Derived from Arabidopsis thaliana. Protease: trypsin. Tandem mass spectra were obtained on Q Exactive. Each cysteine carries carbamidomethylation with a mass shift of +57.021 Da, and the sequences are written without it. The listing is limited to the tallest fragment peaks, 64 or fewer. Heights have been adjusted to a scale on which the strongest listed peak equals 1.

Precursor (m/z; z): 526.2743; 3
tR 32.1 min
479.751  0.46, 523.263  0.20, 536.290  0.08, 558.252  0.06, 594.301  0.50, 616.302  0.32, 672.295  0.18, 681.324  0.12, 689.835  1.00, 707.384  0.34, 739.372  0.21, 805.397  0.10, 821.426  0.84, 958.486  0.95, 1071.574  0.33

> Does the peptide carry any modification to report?
The answer is no.

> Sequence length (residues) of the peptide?
It contains 13 residues.

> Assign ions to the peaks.
y11^2+ 689.835, y8 958.486, y7 821.426, y5 594.301, y8^2+ 479.751, y6 707.384, y9 1071.574, y10^2+ 616.302, y12^2+ 739.372, y4 523.263, y11-NH3^2+ 681.324, y9^2+ 536.290, internal FCIH 558.252

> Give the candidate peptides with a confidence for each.
VVFCIHNIAYQGR
Confidence: 0.99

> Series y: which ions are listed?
y4, y5, y6, y7, y8, y9, y10, y11 and y12.